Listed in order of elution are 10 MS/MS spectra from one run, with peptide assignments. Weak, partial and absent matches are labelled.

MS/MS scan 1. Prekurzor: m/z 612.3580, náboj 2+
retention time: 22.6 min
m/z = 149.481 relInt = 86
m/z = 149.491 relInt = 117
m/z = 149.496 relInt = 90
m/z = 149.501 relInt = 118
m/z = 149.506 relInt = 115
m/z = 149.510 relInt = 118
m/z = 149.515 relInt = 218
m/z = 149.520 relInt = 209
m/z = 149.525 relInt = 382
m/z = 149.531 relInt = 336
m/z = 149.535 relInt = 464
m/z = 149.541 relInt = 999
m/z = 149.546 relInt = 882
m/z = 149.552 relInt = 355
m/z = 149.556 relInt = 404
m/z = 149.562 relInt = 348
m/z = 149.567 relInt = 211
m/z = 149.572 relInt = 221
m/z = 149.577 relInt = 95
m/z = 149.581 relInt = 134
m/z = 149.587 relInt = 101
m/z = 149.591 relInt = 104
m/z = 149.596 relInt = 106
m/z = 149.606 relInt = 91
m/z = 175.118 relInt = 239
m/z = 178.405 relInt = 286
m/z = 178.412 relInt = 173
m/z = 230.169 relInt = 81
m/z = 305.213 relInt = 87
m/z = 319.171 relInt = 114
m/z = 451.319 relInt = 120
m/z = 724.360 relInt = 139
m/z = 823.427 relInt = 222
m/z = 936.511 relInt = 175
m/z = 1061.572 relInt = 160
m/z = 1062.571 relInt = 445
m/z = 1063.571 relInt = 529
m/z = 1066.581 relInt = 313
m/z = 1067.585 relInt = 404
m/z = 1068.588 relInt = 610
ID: (tmtpro)-C(cam)TTGVLLR (confidence 80%); another sequence or form (confidence 20%)
Neutral mass: 1222.701 Da
Fragment matches: 175.118 y1 | 724.360 b4 | 823.427 b5 | 936.511 b6 | 305.213 tag ion

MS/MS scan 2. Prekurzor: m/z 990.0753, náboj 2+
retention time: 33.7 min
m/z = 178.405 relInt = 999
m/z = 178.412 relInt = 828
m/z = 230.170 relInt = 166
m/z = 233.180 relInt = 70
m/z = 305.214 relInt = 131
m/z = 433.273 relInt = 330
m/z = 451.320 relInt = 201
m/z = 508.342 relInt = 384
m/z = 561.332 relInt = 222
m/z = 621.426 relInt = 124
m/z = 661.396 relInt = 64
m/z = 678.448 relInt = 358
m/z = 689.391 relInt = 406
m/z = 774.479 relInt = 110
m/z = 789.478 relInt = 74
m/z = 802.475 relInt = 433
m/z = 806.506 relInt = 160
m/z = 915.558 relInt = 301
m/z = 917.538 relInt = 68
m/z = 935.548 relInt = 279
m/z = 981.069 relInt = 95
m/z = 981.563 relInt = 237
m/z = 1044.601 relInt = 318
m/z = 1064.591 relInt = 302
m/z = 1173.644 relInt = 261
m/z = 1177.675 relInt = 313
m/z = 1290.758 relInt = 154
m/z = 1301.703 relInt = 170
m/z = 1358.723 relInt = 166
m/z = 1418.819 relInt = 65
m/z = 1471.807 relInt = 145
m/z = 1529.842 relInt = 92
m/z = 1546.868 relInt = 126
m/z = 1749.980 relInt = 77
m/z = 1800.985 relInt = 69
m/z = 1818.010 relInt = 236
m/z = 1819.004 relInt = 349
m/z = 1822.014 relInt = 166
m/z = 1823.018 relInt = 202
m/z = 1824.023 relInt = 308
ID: (tmtpro)-QQQILEEQGLGK(tmtpro) (confidence 99%)
Monoisotopic mass: 1978.1344 Da | Share of listed intensity explained: 64% | Bonds covered: 11 of 11 | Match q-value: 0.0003 | Neutral mass: 1978.136 Da
Fragment matches: 451.320 y1 | 508.342 y2 | 621.426 y3 | 678.448 y4 | 806.506 y5 | 935.548 y6 | 1064.591 y7 | 1177.675 y8 | 1290.758 y9 | 1418.819 y10 | 1546.868 y11 | 433.273 b1 | 561.332 b2 | 689.391 b3 | 802.475 b4 | 915.558 b5 | 1044.601 b6 | 1173.644 b7 | 1301.703 b8 | 1358.723 b9 | 1471.807 b10 | 789.478 y5-NH3 | 917.538 y6-H2O | 1529.842 y11-NH3 | 661.396 a3 | 774.479 a4 | 981.069 prec-H2O^2+ | 981.563 prec-NH3^2+ | 305.214 tag ion

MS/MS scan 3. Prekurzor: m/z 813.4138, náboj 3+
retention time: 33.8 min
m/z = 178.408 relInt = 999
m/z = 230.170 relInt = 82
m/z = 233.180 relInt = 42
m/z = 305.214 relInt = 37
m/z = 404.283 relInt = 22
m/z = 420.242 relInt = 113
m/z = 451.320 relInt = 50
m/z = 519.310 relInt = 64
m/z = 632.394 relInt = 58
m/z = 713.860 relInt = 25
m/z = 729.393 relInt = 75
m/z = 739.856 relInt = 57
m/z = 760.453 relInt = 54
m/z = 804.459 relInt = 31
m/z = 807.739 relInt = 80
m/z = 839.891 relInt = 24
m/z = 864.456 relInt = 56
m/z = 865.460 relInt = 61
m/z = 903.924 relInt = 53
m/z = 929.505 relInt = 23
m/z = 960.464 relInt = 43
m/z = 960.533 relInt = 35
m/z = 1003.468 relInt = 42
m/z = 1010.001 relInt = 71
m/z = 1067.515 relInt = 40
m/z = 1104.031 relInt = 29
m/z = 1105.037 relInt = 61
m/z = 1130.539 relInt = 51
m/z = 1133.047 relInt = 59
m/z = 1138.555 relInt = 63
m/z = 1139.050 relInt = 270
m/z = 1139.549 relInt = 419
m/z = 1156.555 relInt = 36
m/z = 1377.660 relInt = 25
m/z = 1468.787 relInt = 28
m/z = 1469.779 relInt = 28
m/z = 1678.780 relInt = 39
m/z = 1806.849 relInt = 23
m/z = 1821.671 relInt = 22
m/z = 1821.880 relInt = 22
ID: unknown
Neutral mass: 2437.220 Da

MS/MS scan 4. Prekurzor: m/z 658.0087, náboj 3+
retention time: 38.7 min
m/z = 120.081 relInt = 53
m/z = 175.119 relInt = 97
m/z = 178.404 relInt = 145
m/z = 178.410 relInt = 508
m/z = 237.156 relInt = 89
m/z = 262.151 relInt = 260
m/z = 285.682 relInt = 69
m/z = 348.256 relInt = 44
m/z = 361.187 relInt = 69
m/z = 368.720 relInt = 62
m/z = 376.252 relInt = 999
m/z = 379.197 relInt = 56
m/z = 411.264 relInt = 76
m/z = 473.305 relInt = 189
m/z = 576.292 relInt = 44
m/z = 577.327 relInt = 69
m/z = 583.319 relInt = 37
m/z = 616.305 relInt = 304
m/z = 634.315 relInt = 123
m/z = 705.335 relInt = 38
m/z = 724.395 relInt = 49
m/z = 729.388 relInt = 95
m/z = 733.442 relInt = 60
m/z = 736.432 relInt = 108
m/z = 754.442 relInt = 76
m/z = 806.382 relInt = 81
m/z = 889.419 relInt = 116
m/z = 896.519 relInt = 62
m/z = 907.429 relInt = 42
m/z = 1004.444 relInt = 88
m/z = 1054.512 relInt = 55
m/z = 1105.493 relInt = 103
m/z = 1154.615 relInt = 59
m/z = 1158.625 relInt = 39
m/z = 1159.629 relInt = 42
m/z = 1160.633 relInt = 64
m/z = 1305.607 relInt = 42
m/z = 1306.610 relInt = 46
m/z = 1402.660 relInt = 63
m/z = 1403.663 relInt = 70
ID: not identified
Neutral mass: 1971.004 Da

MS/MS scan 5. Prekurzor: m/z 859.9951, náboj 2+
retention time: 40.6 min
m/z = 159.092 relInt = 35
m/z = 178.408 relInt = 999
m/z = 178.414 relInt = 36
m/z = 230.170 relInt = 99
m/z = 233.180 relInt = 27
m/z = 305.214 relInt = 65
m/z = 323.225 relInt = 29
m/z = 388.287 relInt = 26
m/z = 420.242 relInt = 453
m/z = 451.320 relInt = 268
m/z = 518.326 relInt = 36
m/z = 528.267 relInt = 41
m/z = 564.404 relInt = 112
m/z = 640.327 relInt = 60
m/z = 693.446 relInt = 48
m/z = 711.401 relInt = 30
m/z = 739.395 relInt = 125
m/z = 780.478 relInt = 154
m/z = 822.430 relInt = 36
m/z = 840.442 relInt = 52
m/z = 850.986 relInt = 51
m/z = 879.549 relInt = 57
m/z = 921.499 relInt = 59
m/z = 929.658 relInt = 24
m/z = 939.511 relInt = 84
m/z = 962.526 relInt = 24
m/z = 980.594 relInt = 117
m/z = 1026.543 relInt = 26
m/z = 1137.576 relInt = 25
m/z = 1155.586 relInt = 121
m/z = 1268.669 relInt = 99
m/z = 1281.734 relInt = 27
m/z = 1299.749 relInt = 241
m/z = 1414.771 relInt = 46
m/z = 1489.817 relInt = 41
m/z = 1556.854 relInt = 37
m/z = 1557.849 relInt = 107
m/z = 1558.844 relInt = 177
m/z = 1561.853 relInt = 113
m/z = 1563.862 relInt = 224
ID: (tmtpro)-N(deam)GYVTVSEIK(tmtpro) (confidence 99%)
Monoisotopic mass: 1717.9747 Da | Share of listed intensity explained: 52% | Bonds covered: 8 of 9 | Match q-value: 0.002 | Neutral mass: 1717.976 Da
Fragment matches: 451.320 y1 | 564.404 y2 | 693.446 y3 | 780.478 y4 | 879.549 y5 | 980.594 y6 | 1299.749 y9 | 420.242 b1 | 640.327 b3 | 739.395 b4 | 840.442 b5 | 939.511 b6 | 1026.543 b7 | 1155.586 b8 | 1268.669 b9 | 1281.734 y9-H2O | 822.430 b5-H2O | 921.499 b6-H2O | 1137.576 b8-H2O | 711.401 a4 | 850.986 prec-H2O^2+ | 305.214 tag ion

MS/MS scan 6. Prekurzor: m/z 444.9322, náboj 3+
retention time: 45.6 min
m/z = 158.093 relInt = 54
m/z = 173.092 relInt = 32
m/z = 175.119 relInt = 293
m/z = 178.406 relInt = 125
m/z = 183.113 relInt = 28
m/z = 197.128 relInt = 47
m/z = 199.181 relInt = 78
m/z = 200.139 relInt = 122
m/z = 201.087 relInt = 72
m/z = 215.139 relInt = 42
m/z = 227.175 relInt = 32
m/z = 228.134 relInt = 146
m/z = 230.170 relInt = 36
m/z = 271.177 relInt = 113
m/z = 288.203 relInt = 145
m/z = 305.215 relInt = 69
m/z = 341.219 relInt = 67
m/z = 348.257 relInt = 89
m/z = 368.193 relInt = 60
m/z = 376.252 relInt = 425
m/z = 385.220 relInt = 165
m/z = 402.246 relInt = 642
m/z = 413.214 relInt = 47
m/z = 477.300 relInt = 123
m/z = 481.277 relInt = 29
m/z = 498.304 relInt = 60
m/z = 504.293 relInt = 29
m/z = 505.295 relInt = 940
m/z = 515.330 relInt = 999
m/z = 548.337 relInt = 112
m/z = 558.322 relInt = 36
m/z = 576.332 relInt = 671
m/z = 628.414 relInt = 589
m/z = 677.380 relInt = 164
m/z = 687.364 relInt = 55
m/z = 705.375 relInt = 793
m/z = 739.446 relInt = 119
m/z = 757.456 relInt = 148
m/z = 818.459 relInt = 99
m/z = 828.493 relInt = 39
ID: (tmtpro)-AEAELLNLR (confidence 99%)
Monoisotopic mass: 1331.7734 Da | Share of listed intensity explained: 94% | Bonds covered: 8 of 8 | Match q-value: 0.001 | Neutral mass: 1331.775 Da
Fragment matches: 175.119 y1 | 288.203 y2 | 402.246 y3 | 515.330 y4 | 628.414 y5 | 757.456 y6 | 828.493 y7 | 376.252 b1 | 505.295 b2 | 576.332 b3 | 705.375 b4 | 818.459 b5 | 158.093 y1-NH3 | 271.177 y2-NH3 | 385.220 y3-NH3 | 498.304 y4-NH3 | 739.446 y6-H2O | 558.322 b3-H2O | 687.364 b4-H2O | 348.257 a1 | 477.300 a2 | 548.337 a3 | 677.380 a4 | 173.092 int(EA-CO) | 199.181 int(LL-CO) | 200.139 int(LN-CO) | 201.087 int(EA) | 227.175 int(LL) | 228.134 int(LN) | 341.219 int(LLN) | 305.215 tag ion

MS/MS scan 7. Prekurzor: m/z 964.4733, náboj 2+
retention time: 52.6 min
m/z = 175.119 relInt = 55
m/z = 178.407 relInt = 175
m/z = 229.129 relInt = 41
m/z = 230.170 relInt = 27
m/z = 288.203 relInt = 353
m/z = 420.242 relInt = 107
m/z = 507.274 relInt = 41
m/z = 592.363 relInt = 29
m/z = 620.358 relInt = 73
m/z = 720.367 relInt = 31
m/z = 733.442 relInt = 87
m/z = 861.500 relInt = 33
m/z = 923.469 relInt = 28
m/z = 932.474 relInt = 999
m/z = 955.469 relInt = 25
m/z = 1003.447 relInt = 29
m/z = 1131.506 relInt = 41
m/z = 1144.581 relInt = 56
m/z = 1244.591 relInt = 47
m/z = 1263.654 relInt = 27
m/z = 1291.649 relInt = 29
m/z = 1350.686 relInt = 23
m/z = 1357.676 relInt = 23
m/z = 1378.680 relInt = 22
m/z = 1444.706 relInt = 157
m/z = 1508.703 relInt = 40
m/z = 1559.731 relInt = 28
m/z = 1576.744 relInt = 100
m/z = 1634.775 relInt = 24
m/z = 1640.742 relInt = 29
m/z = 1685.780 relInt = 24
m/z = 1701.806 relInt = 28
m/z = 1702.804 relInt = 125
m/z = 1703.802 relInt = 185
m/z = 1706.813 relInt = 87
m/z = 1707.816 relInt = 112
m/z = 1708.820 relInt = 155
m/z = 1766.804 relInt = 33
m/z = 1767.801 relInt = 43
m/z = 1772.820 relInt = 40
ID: (tmtpro)-DSLLQD(-h2o)GEFSM(ox)DLR (confidence 55%); (tmtpro)-DSLLQDGE(-h2o)FSM(ox)DLR (confidence 30%)
These differ only in where the modification sits.
Neutral mass: 1926.932 Da
Fragment matches (top candidate): 175.119 y1 | 288.203 y2 | 1508.703 y13 | 420.242 b1 | 507.274 b2 | 620.358 b3 | 733.442 b4 | 861.500 b5 | 1144.581 b8 | 1291.649 b9 | 1378.680 b10 | 1640.742 b12 | 720.367 y6-CH4SO | 1003.447 y9-CH4SO | 1131.506 y10-CH4SO | 1244.591 y11-CH4SO | 1357.676 y12-CH4SO | 1444.706 y13-CH4SO | 1576.744 b12-CH4SO | 592.363 a3 | 1263.654 a9 | 1350.686 a10 | 932.474 prec-CH4SO^2+ | 955.469 prec-H2O^2+

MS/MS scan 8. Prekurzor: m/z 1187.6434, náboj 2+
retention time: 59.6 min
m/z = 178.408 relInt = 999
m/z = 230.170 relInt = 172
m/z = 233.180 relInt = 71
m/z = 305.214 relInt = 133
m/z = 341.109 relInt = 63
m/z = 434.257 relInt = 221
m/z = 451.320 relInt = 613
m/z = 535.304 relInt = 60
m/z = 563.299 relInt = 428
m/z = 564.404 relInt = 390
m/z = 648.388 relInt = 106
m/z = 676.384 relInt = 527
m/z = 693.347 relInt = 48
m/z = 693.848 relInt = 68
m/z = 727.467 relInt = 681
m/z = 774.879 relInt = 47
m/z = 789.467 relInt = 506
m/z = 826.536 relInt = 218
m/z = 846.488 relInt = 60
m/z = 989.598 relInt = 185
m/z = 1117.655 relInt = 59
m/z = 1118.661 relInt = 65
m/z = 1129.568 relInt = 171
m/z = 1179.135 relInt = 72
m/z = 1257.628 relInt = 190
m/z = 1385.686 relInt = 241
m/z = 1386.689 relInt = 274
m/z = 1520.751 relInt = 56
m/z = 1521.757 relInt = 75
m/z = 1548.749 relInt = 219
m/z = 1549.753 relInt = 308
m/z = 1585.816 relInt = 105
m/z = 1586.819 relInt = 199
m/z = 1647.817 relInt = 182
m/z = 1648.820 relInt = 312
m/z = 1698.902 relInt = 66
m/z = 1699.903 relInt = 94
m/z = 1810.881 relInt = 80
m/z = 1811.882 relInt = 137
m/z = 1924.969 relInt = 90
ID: (tmtpro)-EEIIGN(-nh3)GEQQYVYLK(tmtpro) (confidence 70%); another sequence or form (confidence 30%)
Neutral mass: 2373.272 Da
Fragment matches: 451.320 y1 | 564.404 y2 | 727.467 y3 | 826.536 y4 | 989.598 y5 | 1117.655 y6 | 1585.816 y11 | 1698.902 y12 | 434.257 b1 | 563.299 b2 | 676.384 b3 | 789.467 b4 | 846.488 b5 | 1129.568 b8 | 1257.628 b9 | 1385.686 b10 | 1548.749 b11 | 1647.817 b12 | 1810.881 b13 | 535.304 a2 | 648.388 a3 | 1520.751 a11 | 1179.135 prec-NH3^2+ | 341.109 int(GN(-nh3)GE) | 305.214 tag ion | 1118.661 y6 iso1 | 1386.689 b10 iso1 | 1521.757 a11 iso1 | 1549.753 b11 iso1 | 1586.819 y11 iso1 | 1648.820 b12 iso1 | 1699.903 y12 iso1 | 1811.882 b13 iso1

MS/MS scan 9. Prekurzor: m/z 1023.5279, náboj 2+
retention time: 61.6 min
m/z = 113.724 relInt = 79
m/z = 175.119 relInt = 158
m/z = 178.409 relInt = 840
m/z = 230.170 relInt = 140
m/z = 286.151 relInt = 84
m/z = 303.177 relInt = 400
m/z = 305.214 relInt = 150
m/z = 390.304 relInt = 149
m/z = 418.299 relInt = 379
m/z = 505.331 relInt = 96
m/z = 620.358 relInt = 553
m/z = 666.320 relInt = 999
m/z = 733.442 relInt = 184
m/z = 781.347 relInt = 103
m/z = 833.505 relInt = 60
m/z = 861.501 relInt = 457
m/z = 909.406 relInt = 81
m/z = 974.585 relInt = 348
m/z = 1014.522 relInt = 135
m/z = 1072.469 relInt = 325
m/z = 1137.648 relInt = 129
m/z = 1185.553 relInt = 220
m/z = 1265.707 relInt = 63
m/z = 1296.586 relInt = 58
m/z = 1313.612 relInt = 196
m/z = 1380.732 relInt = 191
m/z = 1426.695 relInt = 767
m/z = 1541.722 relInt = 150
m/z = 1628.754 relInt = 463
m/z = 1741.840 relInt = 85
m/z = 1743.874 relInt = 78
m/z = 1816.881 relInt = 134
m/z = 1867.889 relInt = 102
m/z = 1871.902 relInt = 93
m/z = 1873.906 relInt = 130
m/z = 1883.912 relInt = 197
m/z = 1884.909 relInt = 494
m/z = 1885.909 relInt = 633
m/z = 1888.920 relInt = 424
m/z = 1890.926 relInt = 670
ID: (tmtpro)-LSDLQIYQDSFEQR (confidence 99%)
Monoisotopic mass: 2045.0390 Da | Share of listed intensity explained: 63% | Bonds covered: 11 of 13 | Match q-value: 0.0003 | Neutral mass: 2045.041 Da
Fragment matches: 175.119 y1 | 303.177 y2 | 666.320 y5 | 781.347 y6 | 909.406 y7 | 1072.469 y8 | 1185.553 y9 | 1313.612 y10 | 1426.695 y11 | 1541.722 y12 | 1628.754 y13 | 418.299 b1 | 505.331 b2 | 620.358 b3 | 733.442 b4 | 861.501 b5 | 974.585 b6 | 1137.648 b7 | 1265.707 b8 | 1380.732 b9 | 1743.874 b12 | 286.151 y2-NH3 | 1296.586 y10-NH3 | 390.304 a1 | 833.505 a5 | 1014.522 prec-H2O^2+ | 305.214 tag ion

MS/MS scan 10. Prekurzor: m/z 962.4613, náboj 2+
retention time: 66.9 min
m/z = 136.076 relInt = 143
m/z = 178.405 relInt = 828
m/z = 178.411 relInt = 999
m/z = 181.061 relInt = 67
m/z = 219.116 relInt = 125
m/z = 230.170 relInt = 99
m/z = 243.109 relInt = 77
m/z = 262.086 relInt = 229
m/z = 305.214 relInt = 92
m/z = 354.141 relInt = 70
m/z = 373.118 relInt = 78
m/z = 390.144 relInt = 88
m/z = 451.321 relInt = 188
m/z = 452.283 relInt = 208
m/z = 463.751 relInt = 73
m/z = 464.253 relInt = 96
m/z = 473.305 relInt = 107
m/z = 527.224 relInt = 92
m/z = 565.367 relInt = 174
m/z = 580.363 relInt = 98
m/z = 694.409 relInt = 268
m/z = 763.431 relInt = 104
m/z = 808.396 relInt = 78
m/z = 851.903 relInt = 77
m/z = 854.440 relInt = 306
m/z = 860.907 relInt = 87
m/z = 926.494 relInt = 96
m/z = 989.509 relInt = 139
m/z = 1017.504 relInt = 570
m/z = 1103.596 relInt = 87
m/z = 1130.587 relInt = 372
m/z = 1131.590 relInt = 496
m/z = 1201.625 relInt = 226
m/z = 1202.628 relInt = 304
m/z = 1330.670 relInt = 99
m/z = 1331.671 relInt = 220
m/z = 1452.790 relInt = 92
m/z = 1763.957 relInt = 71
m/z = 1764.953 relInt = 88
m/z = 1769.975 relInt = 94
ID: (tmtpro)-FIEC(cam)YIAEQNM(ox)VS (confidence 99%)
Monoisotopic mass: 1922.9079 Da | Share of listed intensity explained: 45% | Bonds covered: 8 of 12 | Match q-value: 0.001 | Neutral mass: 1922.908 Da
Fragment matches: 452.283 b1 | 565.367 b2 | 694.409 b3 | 854.440 b4 | 1017.504 b5 | 1130.587 b6 | 1201.625 b7 | 1330.670 b8 | 989.509 a5 | 390.144 int(QNM(ox)) | 136.076 imm Y | 305.214 tag ion | 1131.590 b6 iso1 | 1202.628 b7 iso1

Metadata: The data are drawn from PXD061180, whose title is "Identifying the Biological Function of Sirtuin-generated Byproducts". The biological material was derived from Homo sapiens. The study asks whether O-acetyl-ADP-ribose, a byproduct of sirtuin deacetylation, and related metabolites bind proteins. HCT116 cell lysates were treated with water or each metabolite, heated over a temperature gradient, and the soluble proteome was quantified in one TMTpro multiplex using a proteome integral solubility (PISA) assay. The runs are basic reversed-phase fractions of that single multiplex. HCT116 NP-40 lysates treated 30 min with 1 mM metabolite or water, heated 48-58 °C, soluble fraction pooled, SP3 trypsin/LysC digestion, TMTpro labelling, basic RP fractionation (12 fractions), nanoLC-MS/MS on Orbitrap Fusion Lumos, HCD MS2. The sample: strain: HCT116; material: cell lysate; extract: soluble fraction after 48-58 °C heat gradient; multiplexed treatments: water control, O-acetyl-ADP-ribose, ADP-ribose, nicotinamide, NAD, AMP (1 mM each). Protease used: trypsin. Acquired on Orbitrap Fusion Lumos with HCD.